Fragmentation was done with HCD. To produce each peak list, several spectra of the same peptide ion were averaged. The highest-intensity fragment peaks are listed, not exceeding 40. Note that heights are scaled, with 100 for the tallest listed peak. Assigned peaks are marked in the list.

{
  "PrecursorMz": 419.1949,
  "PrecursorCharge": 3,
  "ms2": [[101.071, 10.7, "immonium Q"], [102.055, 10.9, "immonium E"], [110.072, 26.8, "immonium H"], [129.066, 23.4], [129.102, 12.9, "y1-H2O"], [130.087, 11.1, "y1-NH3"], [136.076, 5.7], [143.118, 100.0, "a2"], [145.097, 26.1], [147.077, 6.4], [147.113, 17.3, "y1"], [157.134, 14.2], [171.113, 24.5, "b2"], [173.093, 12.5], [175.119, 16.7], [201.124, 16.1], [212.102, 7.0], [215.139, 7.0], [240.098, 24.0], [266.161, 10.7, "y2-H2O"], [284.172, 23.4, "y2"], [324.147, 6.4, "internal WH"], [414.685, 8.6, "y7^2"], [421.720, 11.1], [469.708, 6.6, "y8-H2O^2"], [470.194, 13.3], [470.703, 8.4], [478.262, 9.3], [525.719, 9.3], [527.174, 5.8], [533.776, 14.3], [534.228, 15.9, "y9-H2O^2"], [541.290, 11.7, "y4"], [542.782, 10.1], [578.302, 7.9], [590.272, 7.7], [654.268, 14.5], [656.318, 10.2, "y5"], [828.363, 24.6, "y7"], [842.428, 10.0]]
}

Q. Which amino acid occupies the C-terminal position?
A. Lysine (K).

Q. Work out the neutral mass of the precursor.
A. Neutral mass = 3 × (m/z − 1.00728) = 1254.563 Da.

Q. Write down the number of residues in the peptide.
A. 11 amino acid residues.

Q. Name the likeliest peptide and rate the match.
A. AVEQGDDAWHK
Estimated confidence: 99%

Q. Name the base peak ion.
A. At m/z 143.118: a2, corresponding to the first 2 residues (AV), charge 1+, minus CO.

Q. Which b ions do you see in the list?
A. b2.